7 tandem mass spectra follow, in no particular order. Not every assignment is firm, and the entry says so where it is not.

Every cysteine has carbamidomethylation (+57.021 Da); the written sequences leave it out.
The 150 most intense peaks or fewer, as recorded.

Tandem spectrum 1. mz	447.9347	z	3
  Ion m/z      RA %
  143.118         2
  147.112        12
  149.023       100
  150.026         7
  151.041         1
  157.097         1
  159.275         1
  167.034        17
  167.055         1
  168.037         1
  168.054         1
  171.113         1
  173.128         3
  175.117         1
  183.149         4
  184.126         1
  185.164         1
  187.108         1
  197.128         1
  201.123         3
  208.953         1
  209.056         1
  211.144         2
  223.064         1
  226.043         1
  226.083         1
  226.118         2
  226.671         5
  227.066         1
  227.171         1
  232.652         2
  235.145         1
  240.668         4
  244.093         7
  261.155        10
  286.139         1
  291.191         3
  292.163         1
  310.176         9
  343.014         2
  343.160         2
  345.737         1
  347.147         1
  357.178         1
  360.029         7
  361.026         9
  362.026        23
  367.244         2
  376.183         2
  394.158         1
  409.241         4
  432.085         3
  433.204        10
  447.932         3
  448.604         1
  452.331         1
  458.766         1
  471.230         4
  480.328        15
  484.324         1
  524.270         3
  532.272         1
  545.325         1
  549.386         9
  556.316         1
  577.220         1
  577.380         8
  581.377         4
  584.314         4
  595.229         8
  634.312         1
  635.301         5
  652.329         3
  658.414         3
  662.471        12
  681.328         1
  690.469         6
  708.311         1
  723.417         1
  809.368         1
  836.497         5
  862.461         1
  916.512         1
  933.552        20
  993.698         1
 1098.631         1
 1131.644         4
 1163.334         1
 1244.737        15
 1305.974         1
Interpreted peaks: 147.112: y1+ +K, 862.461: y7+, 1131.644: y9+ +RL, 211.144: b2+ +IP, 367.244: b3+ +R, 184.126: b3++, 480.328: b4+ +L, 240.668: b4++, 183.149: a2+, 452.331: a4+, 447.932: prec+++
Candidate peptides:
  IPRLLTESERK: tentative, 40%

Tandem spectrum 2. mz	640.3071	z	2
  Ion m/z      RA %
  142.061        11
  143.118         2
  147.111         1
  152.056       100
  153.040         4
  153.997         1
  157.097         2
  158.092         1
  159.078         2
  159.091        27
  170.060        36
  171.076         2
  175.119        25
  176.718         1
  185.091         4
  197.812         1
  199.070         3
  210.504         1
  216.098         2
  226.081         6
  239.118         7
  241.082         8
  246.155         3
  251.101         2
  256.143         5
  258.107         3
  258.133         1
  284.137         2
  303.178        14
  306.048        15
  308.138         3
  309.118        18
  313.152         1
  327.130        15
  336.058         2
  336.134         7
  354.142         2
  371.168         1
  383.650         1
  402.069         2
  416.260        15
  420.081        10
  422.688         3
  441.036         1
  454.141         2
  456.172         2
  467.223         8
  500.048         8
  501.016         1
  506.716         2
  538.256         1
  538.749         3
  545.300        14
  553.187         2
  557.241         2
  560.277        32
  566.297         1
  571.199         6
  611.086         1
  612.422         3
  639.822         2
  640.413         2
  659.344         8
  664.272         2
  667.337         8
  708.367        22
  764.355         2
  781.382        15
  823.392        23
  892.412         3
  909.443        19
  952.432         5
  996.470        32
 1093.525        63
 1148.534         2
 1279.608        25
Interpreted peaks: 175.119: y1+ +R, 467.223: y3+ +YE, 566.297: y4+ +V, 667.337: y5+ +T, 781.382: y6+ +N, 909.443: y7+ +Q, 996.470: y8+ +S, 1093.525: y9+ +P, 284.137: b2+ +WP, 371.168: b3+ +S, 158.092: y1-NH3+, 764.355: y6-NH3+, 892.412: y7-NH3+, 538.256: y9-H2O++, 538.749: y9-NH3++, 256.143: a2+, 1279.608: prec+, 313.152: internal-PSQ, 159.091: immonium W
Candidate peptides:
  WPSQNTVYER: confident, 99%
Mods: none
Cleavages seen: 8 of 9

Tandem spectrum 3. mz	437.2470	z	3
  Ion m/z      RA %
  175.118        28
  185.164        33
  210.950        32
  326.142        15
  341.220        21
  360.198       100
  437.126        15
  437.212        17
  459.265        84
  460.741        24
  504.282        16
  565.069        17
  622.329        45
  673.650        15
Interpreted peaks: 175.118: y1+ +R, 360.198: y3+ +AN, 459.265: y4+ +V, 622.329: y5+ +Y, 341.220: b3+ +VIQ, 504.282: b4+ +Y, 185.164: a2+
Candidate peptides:
  VIQYLAYVANR: confident, 99%
Mods: none
Cleavages seen: 6 of 10

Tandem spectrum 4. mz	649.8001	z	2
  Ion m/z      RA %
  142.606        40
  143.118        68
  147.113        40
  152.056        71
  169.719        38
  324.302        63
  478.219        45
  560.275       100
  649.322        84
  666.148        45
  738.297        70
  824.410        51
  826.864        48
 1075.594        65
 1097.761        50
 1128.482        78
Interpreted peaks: 147.113: y1+ +K, 478.219: y4+ +SDE, 738.297: y6+ +ME, 1128.482: y9+ +LNY, 143.118: a2+
Candidate peptides:
  GLLNYMESDEK: fairly confident, 90%
Mods: none
Cleavages seen: 4 of 10

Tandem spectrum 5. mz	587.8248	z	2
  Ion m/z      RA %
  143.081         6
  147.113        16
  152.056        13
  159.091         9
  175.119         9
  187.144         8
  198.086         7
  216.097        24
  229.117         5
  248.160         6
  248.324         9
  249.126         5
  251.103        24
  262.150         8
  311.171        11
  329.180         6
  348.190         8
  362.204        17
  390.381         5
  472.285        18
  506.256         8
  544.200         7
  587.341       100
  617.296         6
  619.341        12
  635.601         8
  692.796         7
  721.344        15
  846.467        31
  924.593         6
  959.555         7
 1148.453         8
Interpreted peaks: 147.113: y1+ +K, 348.190: y4+ +GSG, 506.256: y6+ +GT, 619.341: y7+ +L, 846.467: y9+ +VQ, 959.555: y10+ +I, 216.097: b2+ +NT, 329.180: b3+ +I, 198.086: b2-H2O+, 311.171: b3-H2O+
Candidate peptides:
  NTIVQLGTGSGK: confident, 99%
Mods: none
Cleavages seen: 6 of 11

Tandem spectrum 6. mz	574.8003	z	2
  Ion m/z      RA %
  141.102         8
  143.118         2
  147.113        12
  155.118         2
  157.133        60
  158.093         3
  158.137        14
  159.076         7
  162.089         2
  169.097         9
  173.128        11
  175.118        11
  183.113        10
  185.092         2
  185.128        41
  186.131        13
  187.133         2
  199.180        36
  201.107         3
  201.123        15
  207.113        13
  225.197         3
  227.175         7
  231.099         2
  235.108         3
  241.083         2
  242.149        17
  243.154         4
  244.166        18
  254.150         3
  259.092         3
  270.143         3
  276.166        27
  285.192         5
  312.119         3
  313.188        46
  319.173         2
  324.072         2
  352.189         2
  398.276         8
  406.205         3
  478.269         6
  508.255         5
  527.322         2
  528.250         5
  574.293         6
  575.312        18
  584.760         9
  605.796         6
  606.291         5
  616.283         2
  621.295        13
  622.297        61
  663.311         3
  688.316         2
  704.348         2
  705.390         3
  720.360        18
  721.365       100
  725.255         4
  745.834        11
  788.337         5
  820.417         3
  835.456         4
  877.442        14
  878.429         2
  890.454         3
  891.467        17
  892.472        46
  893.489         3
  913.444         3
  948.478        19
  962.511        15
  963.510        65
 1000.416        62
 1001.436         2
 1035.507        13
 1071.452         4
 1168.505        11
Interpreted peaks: 147.113: y1+ +K, 244.166: y2+ +P, 478.269: y4+ +YA, 705.390: y7+ +GGI, 820.417: y8+ +D, 877.442: y9+ +G, 948.478: y10+ +A, 1035.507: y11+ +S, 201.123: b2+ +IS, 183.113: b2-H2O+, 254.150: b3-H2O+, 173.128: a2+
Candidate peptides:
  ISAGDGGIYAPK: fairly confident, 90%
Mods: none
Cleavages seen: 8 of 11

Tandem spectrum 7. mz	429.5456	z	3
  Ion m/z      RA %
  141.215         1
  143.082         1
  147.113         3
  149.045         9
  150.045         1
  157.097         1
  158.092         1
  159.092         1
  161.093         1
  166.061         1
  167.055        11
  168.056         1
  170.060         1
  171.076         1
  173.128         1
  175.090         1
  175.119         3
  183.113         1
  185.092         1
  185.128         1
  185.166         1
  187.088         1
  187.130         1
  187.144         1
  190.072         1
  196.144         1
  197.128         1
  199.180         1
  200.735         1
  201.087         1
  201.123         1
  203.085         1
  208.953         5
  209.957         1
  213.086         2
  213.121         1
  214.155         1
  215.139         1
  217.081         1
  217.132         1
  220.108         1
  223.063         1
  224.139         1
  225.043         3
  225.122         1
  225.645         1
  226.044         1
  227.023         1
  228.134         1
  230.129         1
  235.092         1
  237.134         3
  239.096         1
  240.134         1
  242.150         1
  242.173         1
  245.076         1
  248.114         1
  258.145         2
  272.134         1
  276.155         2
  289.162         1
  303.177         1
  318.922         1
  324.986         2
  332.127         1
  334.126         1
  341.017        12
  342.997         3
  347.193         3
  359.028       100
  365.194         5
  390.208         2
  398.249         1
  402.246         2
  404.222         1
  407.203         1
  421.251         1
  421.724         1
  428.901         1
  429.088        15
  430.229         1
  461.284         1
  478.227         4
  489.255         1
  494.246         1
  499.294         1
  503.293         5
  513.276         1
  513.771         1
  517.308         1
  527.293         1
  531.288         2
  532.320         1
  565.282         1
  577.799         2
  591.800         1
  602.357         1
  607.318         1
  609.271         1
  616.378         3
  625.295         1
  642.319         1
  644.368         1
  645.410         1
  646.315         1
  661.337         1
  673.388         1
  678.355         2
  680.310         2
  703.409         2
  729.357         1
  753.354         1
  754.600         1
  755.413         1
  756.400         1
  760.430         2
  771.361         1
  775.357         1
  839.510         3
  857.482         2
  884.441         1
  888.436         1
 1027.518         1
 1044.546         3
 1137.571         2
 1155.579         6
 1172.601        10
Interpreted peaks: 147.113: y1+ +K, 276.155: y2+ +E, 347.193: y3+ +A, 609.271: y5+ +MM, 680.310: y6+ +A, 237.134: b2+ +VH, 365.194: b3+ +Q, 607.318: b5+ +LE, 678.355: b6+ +A, 258.145: y2-H2O+
Candidate peptides:
  VHQLEAMMAEK: fairly confident, 90%
Mods: none
Cleavages seen: 7 of 10

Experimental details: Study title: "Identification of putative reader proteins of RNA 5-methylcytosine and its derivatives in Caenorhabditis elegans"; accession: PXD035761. Sample origin: Caenorhabditis elegans. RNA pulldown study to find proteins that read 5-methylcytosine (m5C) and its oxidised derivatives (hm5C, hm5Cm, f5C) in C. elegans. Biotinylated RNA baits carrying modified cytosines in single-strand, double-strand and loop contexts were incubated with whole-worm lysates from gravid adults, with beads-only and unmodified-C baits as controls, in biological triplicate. Whole-worm lysate pulldown with biotinylated modified RNA baits; TCEP reduction, iodoacetamide alkylation, Lys-C/trypsin digestion, C18 desalting; nano RP-LC (50 cm EASY-Spray C18, 4 h gradient) on Q Exactive, DDA top-15 HCD; MaxQuant, iBAQ. Cleavage enzyme: trypsin. These spectra were measured on Q Exactive. These are deconvoluted peaks, so an ion of higher charge, the precursor included, can appear at its 1+ m/z.